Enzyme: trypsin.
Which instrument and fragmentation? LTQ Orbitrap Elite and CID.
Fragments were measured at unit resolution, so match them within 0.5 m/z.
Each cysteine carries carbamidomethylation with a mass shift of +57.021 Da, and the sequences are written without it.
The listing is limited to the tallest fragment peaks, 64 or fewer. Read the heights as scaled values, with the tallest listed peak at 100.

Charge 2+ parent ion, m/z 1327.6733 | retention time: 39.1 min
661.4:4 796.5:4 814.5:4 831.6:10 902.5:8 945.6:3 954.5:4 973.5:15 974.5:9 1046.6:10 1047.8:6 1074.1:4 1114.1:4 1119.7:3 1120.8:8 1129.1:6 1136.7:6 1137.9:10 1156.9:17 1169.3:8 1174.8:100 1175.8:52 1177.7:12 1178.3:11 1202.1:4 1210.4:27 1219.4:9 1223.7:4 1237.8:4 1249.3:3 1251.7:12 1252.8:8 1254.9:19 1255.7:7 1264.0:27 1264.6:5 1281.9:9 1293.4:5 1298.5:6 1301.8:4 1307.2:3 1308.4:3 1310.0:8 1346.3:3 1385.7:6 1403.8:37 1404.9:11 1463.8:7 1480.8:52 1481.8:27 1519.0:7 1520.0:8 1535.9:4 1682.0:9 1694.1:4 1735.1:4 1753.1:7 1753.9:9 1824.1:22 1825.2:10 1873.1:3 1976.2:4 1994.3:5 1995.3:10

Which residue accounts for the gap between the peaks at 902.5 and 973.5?
A difference of 71.0 is observed; it matches alanine (A), residue mass 71.0.

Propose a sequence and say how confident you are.
YHNVFGIAAYDNDPLREGIKYAK
Est. probability: 0.99

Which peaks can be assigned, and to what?
661.4 b5, 814.5 b7-NH3, 831.6 b7, 902.5 b8, 945.6 a9, 973.5 b9, 974.5 b9 isotope, 1119.7 b10-NH3, 1120.8 y20(2+), 1136.7 b10, 1137.9 b20(2+), 1174.8 y10, 1175.8 y10 isotope, 1177.7 y21(2+), 1210.4 b21-H2O(2+), 1219.4 b21(2+), 1223.7 a11, 1251.7 b11, 1252.8 b11 isotope, 1254.9 b22(2+), 1403.8 y12, 1404.9 y12 isotope, 1463.8 b13-NH3, 1480.8 b13, 1481.8 b13 isotope, 1519.0 y13, 1520.0 y13 isotope, 1682.0 y14, 1735.1 y15-H2O, 1753.1 y15, 1824.1 y16, 1825.2 y16 isotope, 1994.3 y18